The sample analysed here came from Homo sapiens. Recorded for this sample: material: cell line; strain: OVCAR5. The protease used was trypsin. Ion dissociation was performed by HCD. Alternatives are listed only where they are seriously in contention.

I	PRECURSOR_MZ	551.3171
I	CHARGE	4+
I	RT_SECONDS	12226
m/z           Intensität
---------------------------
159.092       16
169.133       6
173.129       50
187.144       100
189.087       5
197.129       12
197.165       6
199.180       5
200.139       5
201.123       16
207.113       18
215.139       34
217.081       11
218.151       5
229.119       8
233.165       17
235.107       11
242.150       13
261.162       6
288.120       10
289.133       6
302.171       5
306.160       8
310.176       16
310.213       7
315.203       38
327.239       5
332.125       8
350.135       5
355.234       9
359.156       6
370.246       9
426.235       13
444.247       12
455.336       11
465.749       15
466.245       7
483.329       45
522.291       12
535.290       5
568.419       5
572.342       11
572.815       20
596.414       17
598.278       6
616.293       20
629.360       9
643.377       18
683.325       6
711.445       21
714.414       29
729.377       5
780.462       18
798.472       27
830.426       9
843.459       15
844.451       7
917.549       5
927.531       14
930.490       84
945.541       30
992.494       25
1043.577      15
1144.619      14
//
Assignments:
int(IT-CO): 187.14
y9: 930.49
b5: 483.33
y3: 315.20
int(IT): 215.14
b9: 945.54
y7: 714.41
b8: 798.47
b7: 711.45
y11++: 572.82
y6: 643.38
int(SF-CO): 207.11
b8-H2O: 780.46
b5-H2O++: 233.17
b6: 596.41
y2-NH3: 201.12
y9++: 465.75
y10: 1043.58
y8: 843.46
y11: 1144.62
b9-H2O: 927.53
int(LGA): 242.15
y4-H2O: 426.24
y4: 444.25
int(IT-H2O): 197.13
y10++: 522.29
a5: 455.34
y5: 572.34
int(SF): 235.11
int(SE): 217.08
int(SEA): 288.12
int(LGAL): 355.23
b4: 370.25
y12++: 629.36
int(LD): 229.12
int(DSF-H2O): 332.13
int(FI): 261.16
int(SEAA): 359.16
int(SE-CO): 189.09
y2: 218.15
a9: 917.55
int(TIS): 302.17
a6: 568.42
int(DSF): 350.14
y2-H2O: 200.14
Match: KLGALLDSFITISEAAKEPAK - 99%
Modified residues: none
Precursor mass error: +3.9 ppm
Explained intensity: 79%
From protein: Protein CUSTOS (CUSTOS, Q96C57)
Species: Homo sapiens